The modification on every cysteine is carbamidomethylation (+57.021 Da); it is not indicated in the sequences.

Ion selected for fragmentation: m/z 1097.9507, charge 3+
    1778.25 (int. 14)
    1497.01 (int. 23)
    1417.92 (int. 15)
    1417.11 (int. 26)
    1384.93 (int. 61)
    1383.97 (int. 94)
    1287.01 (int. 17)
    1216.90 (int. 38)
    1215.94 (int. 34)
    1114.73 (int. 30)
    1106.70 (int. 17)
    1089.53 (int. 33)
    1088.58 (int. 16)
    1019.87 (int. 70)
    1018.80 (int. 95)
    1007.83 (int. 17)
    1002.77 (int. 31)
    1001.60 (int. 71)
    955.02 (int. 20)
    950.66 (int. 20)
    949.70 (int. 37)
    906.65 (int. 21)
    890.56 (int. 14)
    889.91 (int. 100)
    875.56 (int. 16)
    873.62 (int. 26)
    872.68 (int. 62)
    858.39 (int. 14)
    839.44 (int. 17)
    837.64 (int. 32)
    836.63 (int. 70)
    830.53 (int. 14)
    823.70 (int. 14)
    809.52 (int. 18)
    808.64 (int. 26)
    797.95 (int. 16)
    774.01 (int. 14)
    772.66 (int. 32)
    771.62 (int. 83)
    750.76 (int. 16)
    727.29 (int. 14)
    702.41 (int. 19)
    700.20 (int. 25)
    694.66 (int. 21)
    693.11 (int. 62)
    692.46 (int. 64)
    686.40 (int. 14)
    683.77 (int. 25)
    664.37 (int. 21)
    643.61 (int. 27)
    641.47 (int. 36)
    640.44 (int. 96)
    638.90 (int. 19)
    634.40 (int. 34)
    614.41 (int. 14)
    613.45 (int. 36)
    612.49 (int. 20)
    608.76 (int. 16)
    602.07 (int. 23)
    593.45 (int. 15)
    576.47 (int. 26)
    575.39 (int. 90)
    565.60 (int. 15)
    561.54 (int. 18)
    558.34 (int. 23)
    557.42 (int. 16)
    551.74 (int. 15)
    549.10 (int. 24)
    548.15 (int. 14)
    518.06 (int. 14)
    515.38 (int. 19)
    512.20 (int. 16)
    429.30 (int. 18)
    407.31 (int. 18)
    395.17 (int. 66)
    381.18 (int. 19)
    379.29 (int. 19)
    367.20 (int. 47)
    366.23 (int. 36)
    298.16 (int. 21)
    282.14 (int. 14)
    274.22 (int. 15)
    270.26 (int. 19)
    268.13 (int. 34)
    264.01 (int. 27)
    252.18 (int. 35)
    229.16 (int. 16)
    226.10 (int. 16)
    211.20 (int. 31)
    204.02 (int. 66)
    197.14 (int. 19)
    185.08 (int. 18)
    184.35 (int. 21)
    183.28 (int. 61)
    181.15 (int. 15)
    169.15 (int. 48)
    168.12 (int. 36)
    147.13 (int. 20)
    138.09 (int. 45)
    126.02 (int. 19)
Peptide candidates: {"RLGSLLPVLS[+79.9663]PTSLPSPLPATLETPVPAFLK": "70%", "RLGSLLPVLSPTS[+79.9663]LPSPLPATLETPVPAFLK": "10%", "RLGSLLPVLSPTSLPS[+79.9663]PLPATLETPVPAFLK": "10%", "RLGSLLPVLSPT[+79.9663]SLPSPLPATLETPVPAFLK": "5%"}
Protein's organism: Homo sapiens
Precursor neutral mass: 3290.830 Da
Peak assignments, assuming the first: 889.91 (y17++), 640.44 (b6), 1018.80 (b10-H3PO4), 1383.97 (y13), 575.39 (y5), 771.62 (y7), 1001.60 (y9), 836.63 (b8), 1019.87 (b10-H3PO4 isotope), 872.68 (y8), 1384.93 (y13 isotope), 1216.90 (b12-H3PO4), 949.70 (b9), 641.47 (b6 isotope), 1215.94 (y11), 1089.53 (b21++), 772.66 (y7 isotope), 837.64 (b8 isotope), 1002.77 (y9 isotope), 1114.73 (y10), 808.64 (a8), 873.62 (y8 isotope), 576.47 (y5 isotope), 1497.01 (y14), 950.66 (b9 isotope), 955.02 (b18++ or b19-H3PO4++), 147.13 (y1), 612.49 (a6), 270.26 (b2), 407.31 (y3), 1287.01 (y12), 1088.58 (y21++ or a10), 557.42 (y5-H2O), 608.76 (y11++ or b12-H3PO4++), 1778.25 (y17)

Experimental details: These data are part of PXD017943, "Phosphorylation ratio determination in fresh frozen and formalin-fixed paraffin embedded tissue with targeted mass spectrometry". The sample material stems from Homo sapiens. Conditions of this sample: material: fresh frozen brain tissue; clinical group: glioblastoma multiforme. Instrument = Orbitrap Fusion Lumos. Fragment m/z values are accurate only to about 0.5.